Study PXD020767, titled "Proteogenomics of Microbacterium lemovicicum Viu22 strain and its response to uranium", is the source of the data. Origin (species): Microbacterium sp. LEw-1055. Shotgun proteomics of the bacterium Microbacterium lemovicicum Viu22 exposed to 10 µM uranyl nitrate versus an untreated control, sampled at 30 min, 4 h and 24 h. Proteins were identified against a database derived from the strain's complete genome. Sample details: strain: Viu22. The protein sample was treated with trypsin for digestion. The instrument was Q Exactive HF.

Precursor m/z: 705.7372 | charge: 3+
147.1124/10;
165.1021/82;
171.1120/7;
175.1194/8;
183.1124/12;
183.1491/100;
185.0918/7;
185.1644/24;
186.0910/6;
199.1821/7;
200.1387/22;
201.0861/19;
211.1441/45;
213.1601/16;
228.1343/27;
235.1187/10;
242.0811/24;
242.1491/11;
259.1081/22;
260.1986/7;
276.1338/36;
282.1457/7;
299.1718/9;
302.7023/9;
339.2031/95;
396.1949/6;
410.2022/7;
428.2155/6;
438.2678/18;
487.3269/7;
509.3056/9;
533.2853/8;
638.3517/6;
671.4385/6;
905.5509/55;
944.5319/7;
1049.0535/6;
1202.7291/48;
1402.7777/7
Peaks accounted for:
mz,ion
339.2031,int QPI
905.5509,y8
1202.7291,y11
276.1338,b2
259.1081,b2-NH3
438.2678,int PIQV
147.1124,y1
299.1718,int QVA
509.3056,int PIQVA
533.2853,int PHAIN
487.3269,y4
1402.7777,y13
260.1986,y2
638.3517,int PIQVAE
428.2155,int QVAE
671.4385,y6
Assignment: FQPIQVAEPSLPHAINILK
How sure: fairly confident, 90%
Next best: none found
Precursor error: +0.5 ppm
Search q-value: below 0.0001
Precursor neutral mass: 2114.190 Da